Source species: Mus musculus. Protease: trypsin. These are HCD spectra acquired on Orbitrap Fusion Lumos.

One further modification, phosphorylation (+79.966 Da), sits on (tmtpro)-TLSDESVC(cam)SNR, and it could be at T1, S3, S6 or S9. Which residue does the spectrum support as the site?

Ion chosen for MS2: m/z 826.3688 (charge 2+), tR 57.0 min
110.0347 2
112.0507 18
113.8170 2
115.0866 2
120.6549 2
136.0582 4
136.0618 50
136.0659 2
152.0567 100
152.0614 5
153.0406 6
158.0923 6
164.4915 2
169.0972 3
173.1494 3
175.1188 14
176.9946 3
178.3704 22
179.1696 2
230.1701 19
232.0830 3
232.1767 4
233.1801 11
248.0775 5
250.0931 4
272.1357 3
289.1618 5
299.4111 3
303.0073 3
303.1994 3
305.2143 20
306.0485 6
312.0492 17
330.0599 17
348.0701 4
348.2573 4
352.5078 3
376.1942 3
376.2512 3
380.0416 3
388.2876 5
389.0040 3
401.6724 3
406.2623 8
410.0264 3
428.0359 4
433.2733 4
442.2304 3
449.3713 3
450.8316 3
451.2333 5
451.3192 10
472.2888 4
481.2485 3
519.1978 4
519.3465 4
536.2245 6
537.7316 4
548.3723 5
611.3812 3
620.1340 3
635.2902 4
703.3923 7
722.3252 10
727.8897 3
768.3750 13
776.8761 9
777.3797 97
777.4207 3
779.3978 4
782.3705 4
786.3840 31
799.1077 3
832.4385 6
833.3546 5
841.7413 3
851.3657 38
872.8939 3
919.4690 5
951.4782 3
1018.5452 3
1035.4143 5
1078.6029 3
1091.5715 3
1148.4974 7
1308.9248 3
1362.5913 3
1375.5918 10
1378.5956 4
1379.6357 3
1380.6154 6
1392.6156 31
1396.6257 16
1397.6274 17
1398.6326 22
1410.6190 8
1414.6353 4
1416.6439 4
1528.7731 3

S3 accounts for b1 at 406.2623 and b2 at 519.3465, which T1 cannot do. It is S3, and not S6, that fits y6 at 722.3252 and y7 at 851.3657. Putting the modification on S3 matches y4 at 536.2245, y6 at 722.3252 and y7 at 851.3657; putting it on S9 does not. The modified site is S3, giving (tmtpro)-TLS(ph)DESVC(cam)SNR.

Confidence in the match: 99%
Peak assignments:
777.3797 precursor-H3PO4++
851.3657 y7
305.2143 intact tag
175.1188 y1
722.3252 y6
406.2623 b1
703.3923 b4-H3PO4
1148.4974 y10-H3PO4
536.2245 y4
832.4385 b5-H3PO4
158.0923 y1-NH3
833.3546 y7-H2O
289.1618 y2
919.4690 b6-H3PO4
1035.4143 y9-H3PO4
635.2902 y5
519.1978 y4-NH3
519.3465 b2
272.1357 y2-NH3
1379.6357 b10-H3PO4
376.1942 y3
1018.5452 b7-H3PO4